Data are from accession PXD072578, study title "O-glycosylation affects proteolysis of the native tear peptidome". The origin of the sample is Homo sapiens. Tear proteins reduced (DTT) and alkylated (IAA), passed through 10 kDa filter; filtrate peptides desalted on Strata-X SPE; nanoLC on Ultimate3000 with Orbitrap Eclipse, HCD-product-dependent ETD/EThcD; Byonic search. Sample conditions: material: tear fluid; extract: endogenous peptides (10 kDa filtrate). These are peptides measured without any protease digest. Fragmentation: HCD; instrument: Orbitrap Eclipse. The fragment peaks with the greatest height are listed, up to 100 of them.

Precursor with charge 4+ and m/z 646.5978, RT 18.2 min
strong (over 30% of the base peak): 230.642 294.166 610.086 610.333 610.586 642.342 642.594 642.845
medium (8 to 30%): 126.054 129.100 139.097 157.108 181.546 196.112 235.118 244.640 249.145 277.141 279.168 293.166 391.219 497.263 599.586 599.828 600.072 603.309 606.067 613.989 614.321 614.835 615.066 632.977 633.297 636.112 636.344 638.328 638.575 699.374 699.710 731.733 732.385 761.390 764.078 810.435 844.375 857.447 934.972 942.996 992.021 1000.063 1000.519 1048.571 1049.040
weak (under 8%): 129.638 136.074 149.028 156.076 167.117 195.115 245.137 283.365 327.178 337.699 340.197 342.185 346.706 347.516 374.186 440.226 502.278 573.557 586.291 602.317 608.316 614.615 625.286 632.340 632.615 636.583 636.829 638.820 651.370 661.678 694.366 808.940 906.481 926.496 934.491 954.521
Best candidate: RHPPPPPFQNQQRPPRRGHRQ
Match confidence: fairly high, 90%
Alternative assignments: n/a
Chemical formula: C112H175N45O27 | Backbone bonds with an ion: 9 of 20 | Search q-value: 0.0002 | From protein: Proline-rich protein 4 (PRR4, Q16378) | Species: Homo sapiens | Stretches of unproven order: R1-H2, Q9-R13, P14-R16, G18-Q21
Matched peaks:
- 196.112: b_3++
- 244.640: b_4++
- 277.141: b_2-NH3+
- 293.166: b_5++
- 294.166: b_2+
- 327.178: y_5++
- 391.219: b_3+
- 497.263: y_4+
- 502.278: y_8++
- 602.317: y_14+++
- 636.344: y_5-NH3+
- 642.342: precursor-NH3++++
- 642.594: precursor-NH3++++ isotope
- 642.845: precursor-NH3++++ 2nd isotope
- 699.374: y_17+++
- 699.710: y_17+++ isotope
- 731.733: y_18+++
- 764.078: y_19+++
- 926.496: b_8+
- 942.996: y_15-NH3++
- 1048.571: y_17++